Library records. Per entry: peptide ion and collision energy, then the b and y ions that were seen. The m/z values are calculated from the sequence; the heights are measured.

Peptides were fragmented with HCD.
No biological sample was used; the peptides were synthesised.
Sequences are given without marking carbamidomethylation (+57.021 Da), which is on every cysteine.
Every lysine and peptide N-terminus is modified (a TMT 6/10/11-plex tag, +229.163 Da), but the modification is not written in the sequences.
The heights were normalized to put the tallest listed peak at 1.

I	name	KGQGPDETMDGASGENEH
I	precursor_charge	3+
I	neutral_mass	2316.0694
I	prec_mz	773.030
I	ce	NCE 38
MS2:
156.077,1.000 y1 / 285.119,0.110 y2 / 294.218,0.020 b1^2 /
322.728,0.030 b2^2 / 386.758,0.100 b3^2 / 399.162,0.140 y3 /
415.268,0.090 b4^2 / 463.795,0.020 b5^2 / 521.308,0.800 b6^2 /
528.205,0.030 y4 / 585.226,0.070 y5 / 585.830,0.330 b7^2 /
587.428,0.070 b1 / 636.353,0.340 b8^2 / 644.450,0.030 b2 /
672.258,0.070 y6 / 701.874,0.150 b9^2 / 743.295,0.020 y7 /
759.387,0.720 b10^2 / 772.508,0.080 b3 / 787.898,0.450 b11^2 /
800.317,0.080 y8 / 823.416,0.270 b12^2 / 829.530,0.050 b4 /
866.932,0.120 b13^2 / 895.443,0.110 b14^2 / 915.344,0.040 y9 /
959.964,0.120 b15^2 / 1016.986,0.090 b16^2 / 1041.609,0.070 b6 /
1046.384,0.020 y10 / 1081.507,0.070 b17^2 / 1147.432,0.020 y11 /
1170.652,0.030 b7 / 1271.700,0.020 b8 / 1276.475,0.010 y12 /
1517.767,0.020 b10

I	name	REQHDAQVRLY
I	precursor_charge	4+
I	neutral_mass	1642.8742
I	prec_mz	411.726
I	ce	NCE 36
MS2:
182.081,0.070 y1 / 193.639,0.020 b1^2 / 258.161,0.100 b2^2 /
260.815,0.130 b4^3 / 295.165,0.040 y2 / 299.158,0.280 b5^3 /
322.190,0.250 b3^2 / 322.837,0.030 b6^3 / 386.271,0.020 b1 /
390.719,0.420 b4^2 / 448.233,1.000 b5^2 / 450.579,0.040 b9^3 /
451.266,0.200 y3 / 483.751,0.170 b6^2 / 515.314,0.070 b2 /
547.781,0.110 b7^2 / 550.335,0.370 y4 / 597.315,0.050 b8^2 /
643.372,0.120 b3 / 678.393,0.210 y5 / 749.430,0.070 y6 /
780.431,0.010 b4 / 864.457,0.010 y7 / 895.458,0.020 b5

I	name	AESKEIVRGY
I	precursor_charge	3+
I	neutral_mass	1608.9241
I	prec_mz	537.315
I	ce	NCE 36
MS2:
182.081,0.170 y1 / 239.103,0.150 y2 / 301.207,0.090 b1 /
395.204,0.070 y3 / 430.250,0.170 b2 / 437.774,0.240 b4^2 /
494.272,0.080 y4 / 502.295,1.000 b5^2 / 547.332,0.040 y7^2 /
558.837,0.970 b6^2 / 590.848,0.260 y8^2 / 607.356,0.260 y5 /
608.371,0.710 b7^2 / 655.369,0.280 y9^2 / 736.399,0.080 y6

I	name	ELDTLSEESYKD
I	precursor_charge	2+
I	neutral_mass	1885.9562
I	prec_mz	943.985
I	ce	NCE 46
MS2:
359.213,0.740 b1 / 472.297,0.170 b2 / 491.303,0.140 y2 /
587.324,1.000 b3 / 654.366,0.060 y3 / 688.371,0.300 b4 /
741.398,0.090 y4 / 801.456,0.160 b5 / 888.488,0.130 b6 /
1017.530,0.070 b7 / 1086.515,0.070 y7 / 1146.573,0.080 b8

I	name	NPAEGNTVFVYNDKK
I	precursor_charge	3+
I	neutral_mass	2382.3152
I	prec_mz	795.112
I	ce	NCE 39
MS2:
344.213,1.000 b1 / 367.270,0.510 y2^2 / 376.276,0.390 y1 /
424.784,0.030 y3^2 / 441.266,0.090 b2 / 481.805,0.080 y4^2 /
512.303,0.230 b3 / 563.337,0.160 y5^2 / 612.871,0.080 y6^2 /
641.346,0.290 b4 / 686.405,0.120 y7^2 / 698.367,0.120 b5 /
733.534,0.260 y2 / 735.940,0.030 y8^2 / 786.464,0.070 y9^2 /
812.410,0.180 b6 / 848.561,0.080 y3 / 871.996,0.040 y11^2 /
913.458,0.200 b7 / 936.517,0.030 y12^2 / 962.604,0.130 y4 /
1012.526,0.130 b8 / 1020.562,0.100 y14^2 / 1125.667,0.210 y5 /
1159.594,0.060 b9 / 1224.735,0.090 y6 / 1258.663,0.040 b10 /
1371.804,0.100 y7

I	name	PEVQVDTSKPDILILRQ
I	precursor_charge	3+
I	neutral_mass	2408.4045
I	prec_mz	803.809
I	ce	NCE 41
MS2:
147.076,0.160 y1 / 303.178,0.120 y2 / 416.262,0.150 y3 /
456.266,0.980 b2 / 529.346,0.090 y4 / 555.334,0.480 b3 /
642.430,0.130 y5 / 662.929,0.060 y9^2 / 683.393,0.590 b4 /
706.445,0.060 y10^2 / 721.916,0.370 b9^2 / 755.514,1.000 y6 /
756.969,0.370 y11^2 / 770.443,0.030 b10^2 / 782.461,0.240 b5 /
814.483,0.070 y12^2 / 827.956,0.800 b11^2 / 864.017,0.080 y13^2 /
870.541,0.100 y7 / 884.498,0.220 b12^2 / 897.488,0.530 b6 /
928.046,0.050 y14^2 / 941.040,0.200 b13^2 / 967.594,0.430 y8 /
977.580,0.080 y15^2 / 997.582,0.070 b14^2 / 998.536,0.090 b7 /
1085.568,0.090 b8 / 1411.883,0.040 y10 / 1512.931,0.050 y11 /
1627.958,0.060 y12